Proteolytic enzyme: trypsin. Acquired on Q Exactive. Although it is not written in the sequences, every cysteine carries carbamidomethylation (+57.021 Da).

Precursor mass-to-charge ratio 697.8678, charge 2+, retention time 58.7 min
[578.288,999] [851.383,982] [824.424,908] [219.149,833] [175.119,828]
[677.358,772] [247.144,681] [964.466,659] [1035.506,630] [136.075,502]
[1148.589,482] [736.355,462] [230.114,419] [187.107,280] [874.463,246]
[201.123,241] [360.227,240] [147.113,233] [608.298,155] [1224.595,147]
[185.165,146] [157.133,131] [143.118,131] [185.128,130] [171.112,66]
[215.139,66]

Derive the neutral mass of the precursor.
It is 1393.721 Da, since (m/z − 1.00728) × 2 gives that value.

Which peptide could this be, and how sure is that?
FVLAIDQGTTSSR
Match confidence: 0.99

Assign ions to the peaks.
int. LA-CO 157.133, y1 175.119, int. LA 185.128, a2 219.149, b2 247.144, b3 360.227, y6 608.298, y7 736.355, y8 851.383, y9 964.466, y10 1035.506, y11 1148.589

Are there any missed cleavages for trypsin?
None.